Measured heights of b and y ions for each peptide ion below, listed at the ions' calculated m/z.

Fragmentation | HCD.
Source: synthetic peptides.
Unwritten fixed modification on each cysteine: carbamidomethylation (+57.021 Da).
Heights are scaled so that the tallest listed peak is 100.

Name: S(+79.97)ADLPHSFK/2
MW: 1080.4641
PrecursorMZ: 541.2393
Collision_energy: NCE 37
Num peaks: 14
147.113 17 y1
239.043 11 b2
259.640 2 y4 2+
294.181 9 y2
308.166 12 y5 2+
354.070 10 b3
364.708 4 y6 2+
381.213 38 y3
422.222 1 y7 2+
518.272 28 y4
615.325 100 y5
728.409 23 y6
843.436 16 y7
914.473 4 y8

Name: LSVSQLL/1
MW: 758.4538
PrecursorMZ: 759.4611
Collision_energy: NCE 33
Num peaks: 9
132.102 42 y1
201.123 65 b2
245.186 48 y2
300.192 23 b3
373.245 29 y3
387.224 52 b4
460.277 23 y4
515.282 100 b5
628.366 68 b6

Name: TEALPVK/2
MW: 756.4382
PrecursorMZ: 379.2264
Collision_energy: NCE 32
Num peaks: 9
147.113 28 y1
231.098 24 b2
246.181 9 y2
302.135 12 b3
343.234 100 y3
415.219 1 b4
456.318 12 y4
527.355 25 y5
656.398 11 y6

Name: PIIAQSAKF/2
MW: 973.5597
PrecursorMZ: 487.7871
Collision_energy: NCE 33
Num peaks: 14
166.086 10 y1
211.144 100 b2
294.181 32 y2
324.228 18 b3
365.218 11 y3
395.265 11 b4
452.250 20 y4
523.324 7 b5
580.309 11 y5
610.356 5 b6
651.346 47 y6
681.393 3 b7
764.430 86 y7
877.514 25 y8

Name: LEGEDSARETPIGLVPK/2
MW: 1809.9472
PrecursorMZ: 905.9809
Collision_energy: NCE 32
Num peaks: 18
147.113 8 y1
243.134 4 b2
244.166 100 y2
343.234 8 y3
513.340 3 y5
544.746 4 b10 2+
593.273 2 b11 2+
634.372 3 y12 2+
678.326 15 b13 2+
723.476 2 y7
734.868 7 b14 2+
784.918 6 y15 2+
1088.485 7 b10
1298.622 2 b12
1355.644 10 b13
1468.728 9 b14
1567.796 22 b15
1568.828 22 y15

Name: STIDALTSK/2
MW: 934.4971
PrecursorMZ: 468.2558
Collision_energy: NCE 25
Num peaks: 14
147.113 2 y1
189.087 44 b2
234.145 5 y2
302.171 1 b3
335.193 9 y3
374.216 19 y7 2+
417.198 3 b4
424.740 5 y8 2+
448.277 6 y4
488.235 1 b5
519.314 21 y5
634.341 81 y6
747.425 100 y7
848.472 3 y8

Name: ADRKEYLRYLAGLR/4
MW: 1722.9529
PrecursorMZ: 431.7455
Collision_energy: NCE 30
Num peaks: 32
175.119 20 y1
187.071 4 b2
208.634 4 y4 2+
236.137 2 b4 2+
288.203 8 y2
300.659 26 b5 2+
343.172 5 b3
344.858 8 b8 3+
345.224 57 y3
382.190 4 b6 2+
399.212 5 b9 3+
416.262 51 y4
424.759 14 y7 2+
436.907 5 b10 3+
460.586 4 b11 3+
471.267 16 b4
481.301 49 y8 2+
513.304 28 y12 3+
516.783 10 b8 2+
517.288 6 b13 3+
529.346 5 y5
551.646 100 y13 3+
562.832 86 y9 2+
598.315 11 b9 2+
600.310 5 b5
627.354 22 y10 2+
654.857 17 b10 2+
690.375 2 b11 2+
691.401 5 y11 2+
692.409 7 y6
718.886 9 b12 2+
763.373 3 b6